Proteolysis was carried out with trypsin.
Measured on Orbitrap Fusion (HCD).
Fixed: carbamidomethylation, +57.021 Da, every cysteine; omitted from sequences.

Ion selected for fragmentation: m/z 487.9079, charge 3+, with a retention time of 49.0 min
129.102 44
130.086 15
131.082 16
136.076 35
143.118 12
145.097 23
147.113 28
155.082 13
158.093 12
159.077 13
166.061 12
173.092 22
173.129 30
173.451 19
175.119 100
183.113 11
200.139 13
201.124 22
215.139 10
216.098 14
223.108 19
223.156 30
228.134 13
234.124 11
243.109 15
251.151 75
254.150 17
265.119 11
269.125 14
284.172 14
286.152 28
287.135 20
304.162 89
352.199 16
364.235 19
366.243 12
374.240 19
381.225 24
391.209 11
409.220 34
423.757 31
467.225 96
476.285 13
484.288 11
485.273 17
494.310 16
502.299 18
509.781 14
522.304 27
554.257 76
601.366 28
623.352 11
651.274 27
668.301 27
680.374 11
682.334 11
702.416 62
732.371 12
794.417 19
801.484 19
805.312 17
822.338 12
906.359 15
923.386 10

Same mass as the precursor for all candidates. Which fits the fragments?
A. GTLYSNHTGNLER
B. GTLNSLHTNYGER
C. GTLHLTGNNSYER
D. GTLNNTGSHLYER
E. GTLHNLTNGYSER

Select C (GTLHLTGNNSYER). Tally of matched b and y ions: 3 for A, 3 for B, 11 for C, 4 for D and 5 for E.

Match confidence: 99%
Fragment matches: y1 175.119, y3 467.225, y2 304.162, y4 554.257, int LH 251.151, imm Y 136.076, b4 409.220, int LH-CO 223.156, y2-H2O 286.152, b5 522.304, y5-NH3 651.274, y5 668.301, a4 381.225, y2-NH3 287.135, b8 794.417, int LHL 364.235, b3-H2O 254.150, a5 494.310, int TLH 352.199, a2 131.082, b2 159.077, y1-NH3 158.093, y7-NH3 822.338, b7 680.374, b6 623.352, b4-H2O 391.209, int TL 215.139, y8-NH3 923.386